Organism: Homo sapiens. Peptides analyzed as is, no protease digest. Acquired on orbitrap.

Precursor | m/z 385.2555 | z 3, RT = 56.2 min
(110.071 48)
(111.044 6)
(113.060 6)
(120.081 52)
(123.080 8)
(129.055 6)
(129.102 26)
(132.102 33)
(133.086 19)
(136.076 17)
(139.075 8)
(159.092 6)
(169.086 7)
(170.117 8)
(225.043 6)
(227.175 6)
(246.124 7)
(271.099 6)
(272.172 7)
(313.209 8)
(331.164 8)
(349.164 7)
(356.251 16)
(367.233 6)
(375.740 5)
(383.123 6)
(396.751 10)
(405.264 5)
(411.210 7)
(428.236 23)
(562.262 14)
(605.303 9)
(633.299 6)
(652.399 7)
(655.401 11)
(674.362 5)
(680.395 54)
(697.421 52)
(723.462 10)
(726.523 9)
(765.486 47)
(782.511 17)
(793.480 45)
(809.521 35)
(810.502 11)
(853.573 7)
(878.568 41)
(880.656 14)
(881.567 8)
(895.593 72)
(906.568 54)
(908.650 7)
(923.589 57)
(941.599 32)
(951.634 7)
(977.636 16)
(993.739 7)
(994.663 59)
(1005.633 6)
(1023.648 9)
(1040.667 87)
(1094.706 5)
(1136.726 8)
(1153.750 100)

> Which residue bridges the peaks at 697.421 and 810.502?
For a gap of 113.081, the match is leucine or isoleucine (L/I), with residue mass 113.084.

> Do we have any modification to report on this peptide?
None.

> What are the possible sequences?
1. RRDIRILVL [0.99]

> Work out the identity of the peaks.
ion	m/z
parent	1153.750
a7	895.593
b7	923.589
b5-NH3	680.395
b7-NH3	906.568
b5	697.421
b6-NH3	793.480
y1	132.102
b3	428.236
a6	782.511
b6	810.502
b6-H2O++	396.751
y6	726.523
b2	313.209
b3-NH3	411.210
b8-NH3	1005.633

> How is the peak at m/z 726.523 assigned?
It is y6 at m/z 726.523: the last 6 residues (IRILVL), charge 1+.

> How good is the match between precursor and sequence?
Theory gives m/z 385.2558; the error is then -0.7 ppm.

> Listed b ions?
b2, b3, b5, b6 and b7.